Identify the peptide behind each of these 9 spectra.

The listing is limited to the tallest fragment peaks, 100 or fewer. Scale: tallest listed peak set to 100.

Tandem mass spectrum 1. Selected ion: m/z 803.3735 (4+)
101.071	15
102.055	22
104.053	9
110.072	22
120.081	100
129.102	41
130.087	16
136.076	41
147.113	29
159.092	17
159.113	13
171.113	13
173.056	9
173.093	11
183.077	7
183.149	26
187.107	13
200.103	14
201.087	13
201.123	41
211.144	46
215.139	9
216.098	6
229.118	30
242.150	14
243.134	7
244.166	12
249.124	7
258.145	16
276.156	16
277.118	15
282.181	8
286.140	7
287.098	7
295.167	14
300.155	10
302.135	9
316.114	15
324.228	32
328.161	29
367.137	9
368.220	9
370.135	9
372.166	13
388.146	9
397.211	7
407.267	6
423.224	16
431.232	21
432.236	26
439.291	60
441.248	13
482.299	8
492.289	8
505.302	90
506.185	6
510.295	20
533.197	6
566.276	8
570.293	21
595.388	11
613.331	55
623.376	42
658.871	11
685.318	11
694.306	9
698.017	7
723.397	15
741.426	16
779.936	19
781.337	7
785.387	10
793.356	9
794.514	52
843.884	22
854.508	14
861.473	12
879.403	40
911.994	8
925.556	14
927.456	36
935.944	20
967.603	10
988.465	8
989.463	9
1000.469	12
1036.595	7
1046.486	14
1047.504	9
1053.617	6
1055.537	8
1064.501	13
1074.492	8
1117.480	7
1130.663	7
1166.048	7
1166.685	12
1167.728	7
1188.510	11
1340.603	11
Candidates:
1) VSDIVHNDPSFEIATNEDRDSAIDFFEK, near certain, 99%
PTMs: none; Species: Drosophila melanogaster; Order taken from the database: V1-S2, I4-D8, P9-S10, N16-I23
Fragment annotation: Imm-E 102.055 | Imm-H 110.072 | Imm-F 120.081 | y1-H2O 129.102 | y1-NH3 130.087 | y1 147.113 | a2 159.113 | b2 187.107 | y2-H2O 258.145 | y2 276.156 | int AID 300.155 | b3 302.135 | int HND 367.137 | b4-H2O 397.211 | y3 423.224 | y4 570.293 | y5 685.318 | y13++ 793.356 | y14++ 843.884 | y15++ 879.403 | y16++ 935.944 | y17++ 1000.469 | b10-H2O 1046.486 | b10 1064.501 | y20++ 1166.048 | b12 1340.603

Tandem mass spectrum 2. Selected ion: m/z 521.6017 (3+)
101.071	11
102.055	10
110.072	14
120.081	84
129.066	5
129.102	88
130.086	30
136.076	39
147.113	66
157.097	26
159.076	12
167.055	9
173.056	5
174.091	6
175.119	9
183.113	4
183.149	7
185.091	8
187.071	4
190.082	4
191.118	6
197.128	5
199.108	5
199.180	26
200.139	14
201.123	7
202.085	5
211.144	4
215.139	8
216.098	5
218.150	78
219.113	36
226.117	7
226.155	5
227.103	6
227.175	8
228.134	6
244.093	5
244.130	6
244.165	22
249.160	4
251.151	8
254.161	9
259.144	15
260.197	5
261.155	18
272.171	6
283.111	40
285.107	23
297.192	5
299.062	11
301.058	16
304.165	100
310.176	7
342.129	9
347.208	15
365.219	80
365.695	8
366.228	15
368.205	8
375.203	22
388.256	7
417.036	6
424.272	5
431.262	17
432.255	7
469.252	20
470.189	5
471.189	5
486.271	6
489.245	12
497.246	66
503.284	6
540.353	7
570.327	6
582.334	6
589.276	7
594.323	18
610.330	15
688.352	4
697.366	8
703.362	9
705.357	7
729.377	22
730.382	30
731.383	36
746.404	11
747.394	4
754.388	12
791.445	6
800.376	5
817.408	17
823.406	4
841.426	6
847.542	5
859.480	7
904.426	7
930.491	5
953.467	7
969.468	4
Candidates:
1) RPNEISGSQYGLNK, near certain, 99%
PTMs: none; Order taken from the database: R1-P2, G11-L12
Fragment annotation: Imm-Q 101.071 | Imm-E 102.055 | y1-H2O 129.102 | y1-NH3 130.086 | Imm-Y 136.076 | y1 147.113 | y2-NH3 244.130 | b2 254.161 | y2 261.155 | b3 368.205 | y4 431.262 | a4 469.252 | b4 497.246 | a5 582.334 | y5 594.323 | b5 610.330 | b6 697.366 | y6-NH3 705.357 | b7 754.388 | b8-H2O 823.406 | b8 841.426 | y9 953.467 | b9 969.468

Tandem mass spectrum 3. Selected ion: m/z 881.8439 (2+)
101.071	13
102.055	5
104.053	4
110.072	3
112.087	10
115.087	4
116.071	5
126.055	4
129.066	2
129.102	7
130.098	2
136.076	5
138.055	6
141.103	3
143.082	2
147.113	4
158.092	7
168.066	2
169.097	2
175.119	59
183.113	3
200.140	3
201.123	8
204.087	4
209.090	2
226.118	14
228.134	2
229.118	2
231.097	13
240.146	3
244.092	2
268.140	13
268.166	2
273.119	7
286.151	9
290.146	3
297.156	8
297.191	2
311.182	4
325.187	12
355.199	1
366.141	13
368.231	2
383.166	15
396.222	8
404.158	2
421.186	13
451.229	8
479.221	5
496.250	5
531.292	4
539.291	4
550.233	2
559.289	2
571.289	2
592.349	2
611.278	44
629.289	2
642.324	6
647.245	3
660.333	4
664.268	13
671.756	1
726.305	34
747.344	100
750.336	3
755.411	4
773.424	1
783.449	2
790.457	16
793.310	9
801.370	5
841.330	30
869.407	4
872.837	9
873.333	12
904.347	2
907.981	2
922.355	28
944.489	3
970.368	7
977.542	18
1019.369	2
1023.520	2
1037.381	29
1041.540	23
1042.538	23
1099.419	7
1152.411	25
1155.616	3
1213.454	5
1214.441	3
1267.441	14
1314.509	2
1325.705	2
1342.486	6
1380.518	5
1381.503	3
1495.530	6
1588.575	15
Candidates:
1) [Gln->pyro-Glu]-QRDIDDDEENEMDR, near certain, 99%
PTMs: cyclisation to pyroglutamate on the N-terminus; Species: Drosophila melanogaster; Order taken from the database: Q1-R2
Fragment annotation: Imm-Q 101.071 | Imm-E 102.055 | Imm-M 104.053 | Imm-R-NH3 112.087 | y1-NH3 158.092 | y1 175.119 | int DI-CO 201.123 | int DI 229.118 | a2 240.146 | int EN 244.092 | b2 268.140 | y2-NH3 273.119 | y2 290.146 | b3-NH3 366.141 | b3 383.166 | y3-NH3 404.158 | y3 421.186 | b4-NH3 479.221 | b4 496.250 | y4 550.233 | b5 611.278 | y5-NH3 647.245 | y5 664.268 | b11++ 671.756 | b6 726.305 | y6 793.310 | b7 841.330 | parent-H2O++ 872.837 | parent-NH3++ 873.333 | y7-H2O 904.347 | y7 922.355 | b8 970.368 | y8-H2O 1019.369 | y8 1037.381 | b9 1099.419 | y9 1152.411 | b10 1213.454 | y10 1267.441 | a11 1314.509 | b11 1342.486 | y11 1380.518 | y12 1495.530 | b13 1588.575

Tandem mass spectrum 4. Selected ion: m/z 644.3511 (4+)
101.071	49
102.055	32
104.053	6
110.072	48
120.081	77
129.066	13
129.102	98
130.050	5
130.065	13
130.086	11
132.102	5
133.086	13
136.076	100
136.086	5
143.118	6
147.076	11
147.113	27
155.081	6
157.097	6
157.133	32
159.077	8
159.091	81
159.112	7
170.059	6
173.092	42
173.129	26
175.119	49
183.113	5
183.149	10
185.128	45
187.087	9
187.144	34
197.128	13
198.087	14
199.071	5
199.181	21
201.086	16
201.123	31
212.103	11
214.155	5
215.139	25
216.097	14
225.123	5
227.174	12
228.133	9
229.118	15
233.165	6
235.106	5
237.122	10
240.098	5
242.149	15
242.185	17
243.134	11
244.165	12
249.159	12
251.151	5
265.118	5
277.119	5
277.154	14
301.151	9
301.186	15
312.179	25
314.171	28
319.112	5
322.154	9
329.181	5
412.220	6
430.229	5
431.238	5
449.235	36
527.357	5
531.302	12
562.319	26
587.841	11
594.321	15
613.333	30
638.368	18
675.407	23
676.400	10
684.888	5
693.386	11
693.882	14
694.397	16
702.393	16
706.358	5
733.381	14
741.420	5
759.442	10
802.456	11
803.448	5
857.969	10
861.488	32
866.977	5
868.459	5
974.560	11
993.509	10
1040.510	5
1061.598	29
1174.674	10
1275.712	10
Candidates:
1) LAELNSSQQSIQTLSLWLIHHR, near certain, 99%
PTMs: none; Order taken from the database: L1-A2, L4-Q9, S10-I11
Fragment annotation: Imm-Q 101.071 | Imm-E 102.055 | Imm-H 110.072 | a2 157.133 | Imm-W 159.091 | y1 175.119 | b2 185.128 | y3++ 225.123 | y2 312.179 | b3 314.171 | int QSI 329.181 | int SIQT 430.229 | y6++ 431.238 | y3 449.235 | y8++ 531.302 | y4 562.319 | y9++ 587.841 | y10++ 638.368 | y5 675.407 | y11-H2O++ 693.386 | y11-NH3++ 693.882 | y11++ 702.393 | y13++ 802.456 | y14-NH3++ 857.969 | y6 861.488 | y7 974.560 | b10-H2O 1040.510 | y8 1061.598 | y9 1174.674 | y10 1275.712

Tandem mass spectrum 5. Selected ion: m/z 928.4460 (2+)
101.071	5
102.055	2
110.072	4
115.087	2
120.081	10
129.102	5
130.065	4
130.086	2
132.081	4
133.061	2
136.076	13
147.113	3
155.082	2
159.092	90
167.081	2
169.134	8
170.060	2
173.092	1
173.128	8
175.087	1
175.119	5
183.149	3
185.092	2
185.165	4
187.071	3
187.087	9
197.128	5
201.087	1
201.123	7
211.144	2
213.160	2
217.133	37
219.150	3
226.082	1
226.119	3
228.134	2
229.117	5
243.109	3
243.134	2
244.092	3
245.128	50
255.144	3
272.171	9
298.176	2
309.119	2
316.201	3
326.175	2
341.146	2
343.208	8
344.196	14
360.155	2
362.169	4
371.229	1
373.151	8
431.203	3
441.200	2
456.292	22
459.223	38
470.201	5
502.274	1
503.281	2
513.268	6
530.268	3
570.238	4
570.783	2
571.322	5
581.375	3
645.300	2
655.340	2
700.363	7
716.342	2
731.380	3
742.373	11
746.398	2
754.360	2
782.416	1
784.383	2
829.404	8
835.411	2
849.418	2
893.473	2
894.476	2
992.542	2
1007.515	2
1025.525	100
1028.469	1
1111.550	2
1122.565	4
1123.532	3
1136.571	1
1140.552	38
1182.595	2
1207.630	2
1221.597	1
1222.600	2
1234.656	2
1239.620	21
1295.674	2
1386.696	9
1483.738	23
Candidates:
1) DAWPFVDPVEEDIAPR, near certain, 99%
PTMs: none; Species: Drosophila melanogaster; Order taken from the database: D1-A2, P8-V9
Fragment annotation: Imm-E 102.055 | Imm-F 120.081 | Imm-W 159.092 | int PV-CO 169.134 | y1 175.119 | b2 187.071 | int PV 197.128 | int VE-CO 201.123 | int PF-CO 217.133 | int VE 229.117 | int PF 245.128 | y2-NH3 255.144 | y2 272.171 | y3 343.208 | int PFV 344.196 | int FVD 362.169 | b3 373.151 | int DPVE 441.200 | y4 456.292 | int PFVD 459.223 | b4 470.201 | y9++ 513.268 | int PVEED 570.238 | y10++ 570.783 | y5 571.322 | int PFVDPV 655.340 | y6 700.363 | b6 716.342 | y13++ 742.373 | y7 829.404 | y14++ 835.411 | y9-H2O 1007.515 | y9 1025.525 | y10-NH3 1123.532 | y10 1140.552 | y11-H2O 1221.597 | y11-NH3 1222.600 | y11 1239.620 | y12 1386.696 | y13 1483.738

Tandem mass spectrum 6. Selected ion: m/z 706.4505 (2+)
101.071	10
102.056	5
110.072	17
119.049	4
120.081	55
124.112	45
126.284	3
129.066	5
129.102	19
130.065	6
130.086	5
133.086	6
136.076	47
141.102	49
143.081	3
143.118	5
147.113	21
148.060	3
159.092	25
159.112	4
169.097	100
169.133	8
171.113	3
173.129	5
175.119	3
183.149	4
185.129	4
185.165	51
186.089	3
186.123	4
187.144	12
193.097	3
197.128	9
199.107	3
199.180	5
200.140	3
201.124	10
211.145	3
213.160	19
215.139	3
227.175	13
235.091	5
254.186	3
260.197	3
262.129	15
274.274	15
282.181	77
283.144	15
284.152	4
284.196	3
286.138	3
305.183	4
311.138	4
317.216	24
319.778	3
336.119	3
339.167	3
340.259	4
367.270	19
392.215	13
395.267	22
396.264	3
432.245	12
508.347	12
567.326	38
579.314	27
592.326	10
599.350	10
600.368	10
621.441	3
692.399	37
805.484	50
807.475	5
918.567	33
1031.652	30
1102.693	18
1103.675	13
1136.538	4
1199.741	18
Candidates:
1) IVPALILLFDGLK, near certain, 99%
PTMs: none; Species: Drosophila melanogaster; Order taken from the database: I1-V2
Fragment annotation: Imm-F 120.081 | y1-H2O 129.102 | y1-NH3 130.086 | y1 147.113 | a2 185.165 | b2 213.160 | y2 260.197 | int PAL 282.181 | int DGL 286.138 | y3 317.216 | int LIL 340.259 | int PALI 395.267 | y4 432.245 | int PALIL 508.347 | y5 579.314 | y11++ 600.368 | y6 692.399 | y7 805.484 | y8 918.567 | y9 1031.652 | y10 1102.693 | y11 1199.741

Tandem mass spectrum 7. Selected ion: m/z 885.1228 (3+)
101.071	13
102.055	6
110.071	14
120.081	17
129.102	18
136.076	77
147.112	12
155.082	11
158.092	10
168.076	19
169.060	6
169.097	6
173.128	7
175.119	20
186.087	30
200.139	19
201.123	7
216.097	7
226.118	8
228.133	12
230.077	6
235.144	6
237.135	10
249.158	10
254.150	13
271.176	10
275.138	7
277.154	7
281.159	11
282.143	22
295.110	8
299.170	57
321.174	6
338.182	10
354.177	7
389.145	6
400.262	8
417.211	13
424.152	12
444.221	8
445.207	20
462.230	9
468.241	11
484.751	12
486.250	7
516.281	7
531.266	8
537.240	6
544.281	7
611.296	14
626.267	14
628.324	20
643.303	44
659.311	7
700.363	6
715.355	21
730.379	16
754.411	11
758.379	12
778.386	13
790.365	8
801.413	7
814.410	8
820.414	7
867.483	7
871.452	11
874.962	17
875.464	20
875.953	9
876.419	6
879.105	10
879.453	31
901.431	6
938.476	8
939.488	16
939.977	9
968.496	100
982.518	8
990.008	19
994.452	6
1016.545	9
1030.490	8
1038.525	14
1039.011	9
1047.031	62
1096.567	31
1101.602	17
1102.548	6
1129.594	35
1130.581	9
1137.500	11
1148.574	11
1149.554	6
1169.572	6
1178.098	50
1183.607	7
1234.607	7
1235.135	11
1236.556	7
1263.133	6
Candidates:
1) QGIYVNTEGRPQQTLPGVSPPGMAR, near certain, 99%
PTMs: none; Order taken from the database: G9-L15, G17-V18, P21-A24
Fragment annotation: a1 101.071 | Imm-E 102.055 | Imm-Y 136.076 | int PG 155.082 | a2 158.092 | b2-H2O 168.076 | b2-NH3 169.060 | y1 175.119 | b2 186.087 | int NT 216.097 | int PQ 226.118 | int IY-CO 249.158 | int PGV 254.150 | a3 271.176 | int IY 277.154 | b3-H2O 281.159 | b3-NH3 282.143 | b3 299.170 | int PQQ 354.177 | b4-H2O 444.221 | b4-NH3 445.207 | b4 462.230 | y10++ 484.751 | y5 531.266 | b5-NH3 544.281 | y6-NH3 611.296 | y6 628.324 | y7 715.355 | b7-H2O 758.379 | b14-NH3++ 778.386 | y9 871.452 | y17++ 874.962 | y17++ 13C 875.464 | parent-H2O+++ 879.105 | parent-NH3+++ 879.453 | y18++ 939.488 | y10 968.496 | y19++ 990.008 | y20-NH3++ 1038.525 | y20++ 1047.031 | y21++ 1096.567 | b22-NH3++ 1130.581 | y22-NH3++ 1169.572 | y22++ 1178.098 | y24++ 1263.133

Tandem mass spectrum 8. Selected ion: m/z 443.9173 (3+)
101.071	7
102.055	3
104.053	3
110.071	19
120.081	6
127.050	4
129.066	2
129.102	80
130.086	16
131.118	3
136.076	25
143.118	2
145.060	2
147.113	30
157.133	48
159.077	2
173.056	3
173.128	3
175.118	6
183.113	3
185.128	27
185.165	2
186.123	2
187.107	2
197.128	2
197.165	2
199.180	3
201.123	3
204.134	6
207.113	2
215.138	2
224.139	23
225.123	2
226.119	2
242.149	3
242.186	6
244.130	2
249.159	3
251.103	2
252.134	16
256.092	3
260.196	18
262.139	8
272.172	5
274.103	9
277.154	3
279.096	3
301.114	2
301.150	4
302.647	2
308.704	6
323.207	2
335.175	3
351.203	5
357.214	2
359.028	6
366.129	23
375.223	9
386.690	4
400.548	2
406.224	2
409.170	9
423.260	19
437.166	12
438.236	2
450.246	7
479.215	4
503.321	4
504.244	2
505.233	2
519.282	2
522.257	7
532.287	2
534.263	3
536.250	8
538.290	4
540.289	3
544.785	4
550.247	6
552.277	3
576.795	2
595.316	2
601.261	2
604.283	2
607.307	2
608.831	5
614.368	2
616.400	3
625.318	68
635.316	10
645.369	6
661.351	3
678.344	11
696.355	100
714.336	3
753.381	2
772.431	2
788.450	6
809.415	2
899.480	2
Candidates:
1) LKGDQGDLKLDK, very likely, 90%
PTMs: none; Species: Drosophila melanogaster; Order taken from the database: G3-Q5, G6-D7
Fragment annotation: Imm-Q 101.071 | y1-H2O 129.102 | y1-NH3 130.086 | y1 147.113 | b2 242.186 | y2-H2O 244.130 | y2 262.139 | y5++ 308.704 | y3-H2O 357.214 | y3 375.223 | y11+++ 406.224 | parent-NH3+++ 438.236 | y8-NH3++ 450.246 | y4 503.321 | y10++ 544.785 | y11++ 608.831 | y5 616.400 | b7 714.336 | y7 788.450 | b8-H2O 809.415 | y8-NH3 899.480

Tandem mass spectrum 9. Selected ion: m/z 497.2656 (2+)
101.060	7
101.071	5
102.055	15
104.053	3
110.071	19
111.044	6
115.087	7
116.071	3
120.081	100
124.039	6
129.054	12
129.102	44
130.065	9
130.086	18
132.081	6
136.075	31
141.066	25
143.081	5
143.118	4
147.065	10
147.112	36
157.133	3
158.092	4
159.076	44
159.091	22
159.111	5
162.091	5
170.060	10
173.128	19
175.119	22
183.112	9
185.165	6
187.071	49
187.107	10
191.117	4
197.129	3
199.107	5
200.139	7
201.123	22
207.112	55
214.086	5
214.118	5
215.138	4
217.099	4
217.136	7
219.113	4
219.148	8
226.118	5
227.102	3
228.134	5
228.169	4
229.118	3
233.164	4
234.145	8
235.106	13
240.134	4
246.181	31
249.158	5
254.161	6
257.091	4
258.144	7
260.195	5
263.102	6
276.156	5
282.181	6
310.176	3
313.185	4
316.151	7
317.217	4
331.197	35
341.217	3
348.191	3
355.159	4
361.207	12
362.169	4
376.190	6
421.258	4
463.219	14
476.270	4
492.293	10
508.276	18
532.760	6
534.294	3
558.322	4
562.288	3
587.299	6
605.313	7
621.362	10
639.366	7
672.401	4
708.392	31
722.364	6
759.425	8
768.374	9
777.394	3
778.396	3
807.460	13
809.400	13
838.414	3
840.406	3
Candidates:
1) GEVSIFDVK, near certain, 99%
PTMs: none; Species: Drosophila melanogaster; Order taken from the database: G1-E2
Fragment annotation: Imm-E 102.055 | Imm-F 120.081 | y1-H2O 129.102 | y1-NH3 130.086 | y1 147.112 | a2 159.076 | b2 187.071 | y2-H2O 228.169 | y2 246.181 | a3 258.144 | int EVS 316.151 | int SIF 348.191 | b4-H2O 355.159 | y3 361.207 | int FDV 362.169 | int SIFD 463.219 | y4 508.276 | y5 621.362 | y6 708.392 | y7 807.460

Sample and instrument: Source species: Drosophila melanogaster. Protease used: trypsin. Spectra from Q Exactive, fragmentation method HCD.